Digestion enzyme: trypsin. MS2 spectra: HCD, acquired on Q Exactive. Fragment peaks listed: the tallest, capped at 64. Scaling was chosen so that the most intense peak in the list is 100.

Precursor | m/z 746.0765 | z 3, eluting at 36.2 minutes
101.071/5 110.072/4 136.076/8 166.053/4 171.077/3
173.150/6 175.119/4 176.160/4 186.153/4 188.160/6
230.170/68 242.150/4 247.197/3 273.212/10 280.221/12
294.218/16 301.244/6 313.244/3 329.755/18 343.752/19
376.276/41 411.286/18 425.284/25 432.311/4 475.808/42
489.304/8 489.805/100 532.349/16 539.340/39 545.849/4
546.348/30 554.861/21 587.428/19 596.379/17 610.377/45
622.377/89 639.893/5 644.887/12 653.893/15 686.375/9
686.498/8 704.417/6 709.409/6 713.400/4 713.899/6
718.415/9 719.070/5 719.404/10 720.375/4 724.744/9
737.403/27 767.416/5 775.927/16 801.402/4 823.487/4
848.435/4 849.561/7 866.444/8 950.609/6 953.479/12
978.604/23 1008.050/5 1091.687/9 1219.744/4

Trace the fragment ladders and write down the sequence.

Since the precursor at m/z 746.0765 has charge 3+, its neutral mass is 2235.208 Da.

y series | from C-terminus | start H2O + H+ (19.018):
y1 376.276: +357.258 = K(+229.16)
y2 539.340: +163.064 = Y
y3 686.375: +147.035 = M(+15.99)
y4 801.402: +115.027 = perhaps D
Remaining mass between the last y ion and MH+: 1434.81 = an open gap

b series, read from the N-terminus, starting from a proton (1.007):
b1 587.428: +586.421 = K(+229.16) with the terminal +229.16
b2 686.498: +99.070 = V
b3 849.561: +163.063 = Y
b4 978.604: +129.043 = E
b5 1091.687: +113.083 = L/I
b6 1219.744: +128.057 = Q

From b 1219.744, y 801.402 and the neutral mass: 216.08 = a mass that would fit D + T, or E + S

Together the steps give (tmt)-K(tmt)VYELQ<gap 216.08><gap 115.027>M(ox)YK(tmt), with each open stretch written as its mass. L stands for leucine or isoleucine, which have the same mass.

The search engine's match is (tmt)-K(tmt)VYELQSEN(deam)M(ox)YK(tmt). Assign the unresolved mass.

The gap of 216.08 is SE, calculated 216.075.
The gap of 115.027 is N(deam), calculated 115.027.
Total: 2235.207 Da calculated, 2235.208 Da from the precursor.

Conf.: 99%
Interpreted peaks: 101.071 imm(Q); 136.076 imm(Y); 230.170 cleaved tag; 242.150 internal-LQ; 294.218 b1^2; 343.752 b2^2; 376.276 y1; 425.284 b3^2; 489.805 b4^2; 539.340 y2; 546.348 b5^2; 587.428 b1; 610.377 b6^2; 622.377 y3-CH4SO; 644.887 b7-H2O^2; 653.893 b7^2; 686.375 y3; 686.498 b2; 709.409 b8-H2O^2; 718.415 b8^2; 724.744 p-CH4SO^3; 737.403 y4-CH4SO; 767.416 b9-NH3^2; 775.927 b9^2; 801.402 y4; 849.561 b3; 866.444 y5-CH4SO; 950.609 a4; 953.479 y6-CH4SO; 978.604 b4; 1091.687 b5; 1219.744 b6